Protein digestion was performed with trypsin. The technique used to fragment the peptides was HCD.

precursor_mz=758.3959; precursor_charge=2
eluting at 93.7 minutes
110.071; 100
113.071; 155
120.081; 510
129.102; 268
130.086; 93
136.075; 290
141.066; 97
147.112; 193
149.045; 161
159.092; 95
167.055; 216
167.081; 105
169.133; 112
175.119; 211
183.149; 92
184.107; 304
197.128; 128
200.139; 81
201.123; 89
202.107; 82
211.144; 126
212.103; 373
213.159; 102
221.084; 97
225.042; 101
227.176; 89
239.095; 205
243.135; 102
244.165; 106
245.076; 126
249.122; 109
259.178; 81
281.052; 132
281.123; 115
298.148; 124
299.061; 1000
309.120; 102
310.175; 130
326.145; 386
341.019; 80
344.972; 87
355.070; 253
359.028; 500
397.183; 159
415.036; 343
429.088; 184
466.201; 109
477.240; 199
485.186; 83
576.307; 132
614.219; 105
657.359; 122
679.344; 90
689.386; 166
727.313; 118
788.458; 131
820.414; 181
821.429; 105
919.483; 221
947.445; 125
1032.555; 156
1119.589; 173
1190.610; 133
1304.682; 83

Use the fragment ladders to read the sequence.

Precursor neutral mass is 1514.777 Da (m/z 758.3959, charge state 2+).

The y series is read from the C-terminus and starts from water plus a proton (19.018):
y1 147.112: +128.094 = K
y2 310.175: +163.063 = Y
y(n) 657.359: +347.184 = a gap of unknown composition
y(n) 820.414: +163.055 = Y
y(n) 919.483: +99.069 = V
y(n) 1304.682: +385.199 = a gap of unknown composition
Mass difference, last y ion to MH+: 211.10 = a gap, perhaps N + P

b ladder as read from the N-terminus, with a proton (1.007) as the base:
b1 141.066: +140.059 = N with the terminal +26.02
b2 212.103: +71.037 = A
b3 326.145: +114.042 = N
b4 397.183: +71.038 = A

The complement of y 919.483 lies 200.13 from b 397.183: a gap, perhaps L/I + S, or T + V

Result: [+26.0157]-NANA[gap 200.13]VY[gap 347.184]YK, incomplete where a mass is shown.

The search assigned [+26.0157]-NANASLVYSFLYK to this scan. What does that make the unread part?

The gap of 200.13 is SL, calculated 200.116.
The gap of 347.184 is SFL, calculated 347.185.
Its calculated mass is 1514.777 Da, and the precursor gives 1514.777.

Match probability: 85%
Peak identities: 147.11 (y1); 310.18 (y2); 657.36 (y5); 820.41 (y6); 919.48 (y7); 1304.68 (y11); 141.07 (b1); 212.10 (b2); 326.15 (b3); 397.18 (b4); 129.10 (y1-H2O); 130.09 (y1-NH3); 309.12 (b3-NH3); 466.20 (b5-H2O); 679.34 (b7-NH3); 113.07 (a1); 184.11 (a2); 298.15 (a3); 120.08 (Imm-F); 136.08 (Imm-Y)